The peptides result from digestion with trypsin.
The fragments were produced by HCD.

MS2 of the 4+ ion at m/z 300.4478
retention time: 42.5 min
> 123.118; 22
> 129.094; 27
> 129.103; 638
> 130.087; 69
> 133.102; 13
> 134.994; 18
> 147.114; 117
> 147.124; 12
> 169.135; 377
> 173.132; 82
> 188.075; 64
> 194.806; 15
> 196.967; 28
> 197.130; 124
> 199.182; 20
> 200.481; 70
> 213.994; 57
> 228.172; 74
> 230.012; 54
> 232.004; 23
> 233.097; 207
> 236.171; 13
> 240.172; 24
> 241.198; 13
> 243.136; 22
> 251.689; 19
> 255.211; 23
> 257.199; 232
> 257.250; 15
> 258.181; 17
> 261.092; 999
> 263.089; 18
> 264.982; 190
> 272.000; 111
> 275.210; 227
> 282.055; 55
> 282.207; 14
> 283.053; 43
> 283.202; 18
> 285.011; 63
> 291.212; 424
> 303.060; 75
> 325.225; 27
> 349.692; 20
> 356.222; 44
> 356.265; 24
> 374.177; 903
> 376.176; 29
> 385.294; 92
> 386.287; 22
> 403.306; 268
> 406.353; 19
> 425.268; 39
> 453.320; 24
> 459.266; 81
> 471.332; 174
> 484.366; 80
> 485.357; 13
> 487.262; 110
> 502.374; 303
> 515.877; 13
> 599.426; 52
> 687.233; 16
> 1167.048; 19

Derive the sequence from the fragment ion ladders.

The precursor, m/z 300.4478 with charge state 4+, has neutral mass 1197.762 Da.

y series, reading in from the C-terminus, initial value water plus a proton (19.018):
y1 147.114: +128.096 = K
y2 275.210: +128.096 = K
y3 403.306: +128.096 = K
y4 502.374: +99.068 = V
y5 599.426: +97.052 = P
Step from the final y ion to the whole peptide (MH+): 599.34 = a stretch of undetermined residues

Here is the b series, read from the N-terminus and starting from a proton (1.007):
b2 261.092: +260.085 = perhaps E + M (order unknown)
b3 374.177: +113.085 = L/I
b4 487.262: +113.085 = L/I

Across the two ladders, b 487.262 to the complement of y 599.426: 113.09 = L/I

Together the steps give [260.085 Da]LLLPVKKK, with each open stretch written as its mass. L stands for leucine or isoleucine, which have the same mass.

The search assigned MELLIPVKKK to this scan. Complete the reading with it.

260.085 Da is ME, whose residues add up to 260.083.
Calculated mass 1197.752 Da; observed 1197.762 Da.

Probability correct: 0.99
Ions assigned: y1 at 147.114, y2 at 275.210, y3 at 403.306, y4 at 502.374, y4++ at 251.689, y5 at 599.426, y5+++ at 200.481, b2 at 261.092, b3 at 374.177, b4 at 487.262, y1-H2O at 129.103, y1-NH3 at 130.087, y2-H2O at 257.199, y2-NH3 at 258.181, y3-H2O at 385.294, y4-H2O at 484.366, a2 at 233.097, a4 at 459.266, int PV-CO at 169.135, int PV at 197.130, int VK at 228.172, int EL at 243.136, int PVK at 325.225, int ELL at 356.222, int VKK at 356.265, int PVKK at 453.320